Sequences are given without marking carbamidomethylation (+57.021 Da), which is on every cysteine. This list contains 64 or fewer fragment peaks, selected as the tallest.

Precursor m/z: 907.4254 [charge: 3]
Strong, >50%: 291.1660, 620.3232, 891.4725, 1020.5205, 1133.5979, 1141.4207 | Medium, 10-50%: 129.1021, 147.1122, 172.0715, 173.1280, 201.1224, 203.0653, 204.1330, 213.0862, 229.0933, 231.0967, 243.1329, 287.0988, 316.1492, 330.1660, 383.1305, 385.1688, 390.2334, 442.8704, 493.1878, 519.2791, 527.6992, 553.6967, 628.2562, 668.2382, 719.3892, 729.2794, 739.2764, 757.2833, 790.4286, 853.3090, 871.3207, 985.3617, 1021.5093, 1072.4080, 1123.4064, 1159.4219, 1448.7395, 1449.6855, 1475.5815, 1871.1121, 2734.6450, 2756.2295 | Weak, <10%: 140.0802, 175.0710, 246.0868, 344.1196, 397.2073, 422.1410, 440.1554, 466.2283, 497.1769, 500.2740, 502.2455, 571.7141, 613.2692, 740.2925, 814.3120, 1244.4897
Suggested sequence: N(+0.98)GGGGGGGGGGAGGNSSISDILETAVTEVSGK
Conf.: 95%
Formula: C108H178N34O48
Fragment annotation: 291.1660 y(3) | 1133.5979 y(11) | 620.3232 y(6) | 891.4725 y(9) | 1141.4207 b(17)-18 | 1020.5205 y(10) | 1072.4080 b(16) | 390.2334 y(4) | 790.4286 y(8) | 757.2833 b(12) | 719.3892 y(7) | 201.1224 internal-SI | 204.1330 y(2) | 316.1492 internal-ISD | 231.0967 internal-ET | 519.2791 y(5) | 173.1280 internal-SI-28 | 330.1660 internal-VTE | 739.2764 b(12)-18 | 229.0933 internal-GGN | 853.3090 b(14)-18 | 243.1329 internal-LE | 129.1021 y(1)-18 | 985.3617 b(15) | 147.1122 y(1) | 1448.7395 y(14) | 213.0862 internal-ET-18 | 1159.4219 b(17) | 203.0653 internal-SD | 871.3207 b(14) | 383.1305 b(6)-18 | 668.2382 b(11)-18 | 172.0715 internal-GN | 287.0988 b(4) | 344.1196 b(5) | 502.2455 y(5)-17 | 440.1554 b(7)-18 | 814.3120 b(13) | 175.0710 internal-SS | 497.1769 b(8)-18

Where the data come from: Recorded for this sample: material: cell pellet. The enzyme used for digestion was trypsin. The mass spectrometer was Q Exactive.